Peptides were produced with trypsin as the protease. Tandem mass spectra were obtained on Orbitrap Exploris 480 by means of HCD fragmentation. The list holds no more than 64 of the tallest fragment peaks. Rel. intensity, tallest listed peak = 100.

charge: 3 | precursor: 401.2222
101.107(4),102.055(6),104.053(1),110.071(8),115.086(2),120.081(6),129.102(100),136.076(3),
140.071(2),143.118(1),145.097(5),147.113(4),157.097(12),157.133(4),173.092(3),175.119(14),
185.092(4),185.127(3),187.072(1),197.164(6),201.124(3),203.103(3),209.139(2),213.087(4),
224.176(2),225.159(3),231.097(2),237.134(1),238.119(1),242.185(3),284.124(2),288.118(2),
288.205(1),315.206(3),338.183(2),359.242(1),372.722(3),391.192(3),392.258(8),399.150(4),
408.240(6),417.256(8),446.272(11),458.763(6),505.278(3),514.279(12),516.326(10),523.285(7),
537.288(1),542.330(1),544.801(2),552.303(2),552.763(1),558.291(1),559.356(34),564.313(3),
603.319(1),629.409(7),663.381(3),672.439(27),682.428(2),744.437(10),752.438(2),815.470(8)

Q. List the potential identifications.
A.
1. GVETADLVNKR, very high, 99%

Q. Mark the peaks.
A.
mz,ion
101.11,Imm-K
102.06,Imm-E
129.10,a2
145.10,internal-TA-CO
157.10,b2
173.09,internal-TA
175.12,y1
187.07,internal-AD
203.10,internal-ET-CO
213.09,internal-ET-H2O
231.10,internal-ET
288.12,internal-TAD
315.21,y5²⁺
372.72,y6²⁺
408.24,y7²⁺
417.26,y3
458.76,y8²⁺
514.28,b10²⁺
516.33,y4
523.29,y9²⁺
564.31,y10-NH3²⁺
629.41,y5
744.44,y6
815.47,y7

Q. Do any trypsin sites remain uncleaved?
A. 1 altogether: after K10.